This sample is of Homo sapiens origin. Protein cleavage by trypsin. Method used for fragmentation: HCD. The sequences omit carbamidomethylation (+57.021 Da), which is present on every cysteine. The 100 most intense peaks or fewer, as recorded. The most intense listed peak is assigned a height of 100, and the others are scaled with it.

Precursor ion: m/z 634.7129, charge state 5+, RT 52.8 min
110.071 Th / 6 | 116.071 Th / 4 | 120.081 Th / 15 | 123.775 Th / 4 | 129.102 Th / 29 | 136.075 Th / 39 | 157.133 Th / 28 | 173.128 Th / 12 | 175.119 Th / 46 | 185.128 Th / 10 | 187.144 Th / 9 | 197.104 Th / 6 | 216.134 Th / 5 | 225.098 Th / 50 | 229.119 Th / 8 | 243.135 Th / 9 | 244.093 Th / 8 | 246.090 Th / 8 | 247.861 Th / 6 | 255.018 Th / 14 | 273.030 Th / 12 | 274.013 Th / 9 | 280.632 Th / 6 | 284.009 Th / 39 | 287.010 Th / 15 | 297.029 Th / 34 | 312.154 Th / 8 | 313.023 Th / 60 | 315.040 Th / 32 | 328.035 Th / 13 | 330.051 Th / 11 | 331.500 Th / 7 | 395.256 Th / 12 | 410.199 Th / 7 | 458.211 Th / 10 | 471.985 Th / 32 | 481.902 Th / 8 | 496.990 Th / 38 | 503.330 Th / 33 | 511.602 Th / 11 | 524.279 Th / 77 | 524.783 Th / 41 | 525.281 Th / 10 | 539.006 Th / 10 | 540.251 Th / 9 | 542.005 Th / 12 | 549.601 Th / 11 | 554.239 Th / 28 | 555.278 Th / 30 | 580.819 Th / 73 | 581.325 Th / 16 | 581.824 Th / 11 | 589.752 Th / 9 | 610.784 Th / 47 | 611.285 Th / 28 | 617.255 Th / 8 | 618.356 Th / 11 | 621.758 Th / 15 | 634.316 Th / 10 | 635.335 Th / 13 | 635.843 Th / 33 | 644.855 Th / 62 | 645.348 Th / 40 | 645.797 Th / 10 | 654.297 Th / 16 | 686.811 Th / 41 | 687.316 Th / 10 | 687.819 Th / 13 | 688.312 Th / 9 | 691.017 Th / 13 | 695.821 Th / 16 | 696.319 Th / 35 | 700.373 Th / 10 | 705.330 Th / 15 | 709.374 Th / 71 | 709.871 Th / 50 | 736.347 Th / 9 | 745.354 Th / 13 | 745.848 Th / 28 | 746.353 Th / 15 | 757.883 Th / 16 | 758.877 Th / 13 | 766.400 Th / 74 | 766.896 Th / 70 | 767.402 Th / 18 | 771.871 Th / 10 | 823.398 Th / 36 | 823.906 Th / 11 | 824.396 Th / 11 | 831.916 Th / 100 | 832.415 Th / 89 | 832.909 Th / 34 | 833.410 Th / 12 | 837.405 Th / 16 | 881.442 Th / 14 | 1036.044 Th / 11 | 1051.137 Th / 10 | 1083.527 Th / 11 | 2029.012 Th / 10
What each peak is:
y1 +R: 175.12
y4 +LSK: 503.33
y5 +D: 618.36
y9 2+: 524.28
y10 2+ +I: 580.82
y11 2+ +Q: 644.86
y12 2+ +E: 709.37
y13 2+ +N: 766.40
y14 2+ +M: 831.92
y15 2+ +V: 881.44
b2 +SH: 225.10
b9 2+: 554.24
b10 2+ +L: 610.78
b11 2+ +S: 654.30
y12-H2O 2+: 700.37
y13-NH3 2+: 757.88
y14-NH3 2+: 823.40
b11-NH3 2+: 645.80
b12-H2O 2+: 695.82
b12-NH3 2+: 696.32
b13-H2O 2+: 745.35
b13-NH3 2+: 745.85
a2: 197.10
int(SK): 216.13
int(DL): 229.12
int(EL): 243.14
int(NE): 244.09
int(MN): 246.09
imm. H: 110.07
imm. Y: 136.08
y9 2+ isotope: 524.78
y9 2+ 2nd isotope: 525.28
y10 2+ isotope: 581.33
y10 2+ 2nd isotope: 581.82
b10 2+ isotope: 611.29
y12 2+ isotope: 709.87
b13-NH3 2+ isotope: 746.35
y13 2+ isotope: 766.90
y13 2+ 2nd isotope: 767.40
y14-NH3 2+ isotope: 823.91
y14 2+ isotope: 832.42
Best candidate: SHYKDM[Oxidation]LSELSTVMNEQITGRDDLSKR
Confidence: almost certain, 99%
Calculated monoisotopic mass: 3168.5180 Da
Error: +3.2 ppm
Order not shown by the fragments: S1-H2, Y3-E9, T19-D22, L24-K26